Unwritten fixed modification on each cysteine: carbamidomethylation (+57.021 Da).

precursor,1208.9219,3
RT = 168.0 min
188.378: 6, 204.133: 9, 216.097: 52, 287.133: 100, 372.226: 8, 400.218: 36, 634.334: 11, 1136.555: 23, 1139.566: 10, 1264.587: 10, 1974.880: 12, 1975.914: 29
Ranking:
- SQALIDGAATAVYNKFPYTTTM(+15.99)QGPNYASTEIGK, 60%
- other, 40%
Neutral mass: 3623.744 Da
Peak assignments:
y2 204.133
y6 634.334
y11 1136.555
y18 1974.880
b2 216.097
b3 287.133
b4 400.218
b24-H2O++ 1264.587

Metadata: Recorded for this sample: organism: Trichodesmium; material: colonies of mixed morphology; setting: open ocean surface, subtropical Atlantic; extract: SDS protein extract, tryptic digest. The digest was prepared with trypsin. Acquired on Q Exactive HF.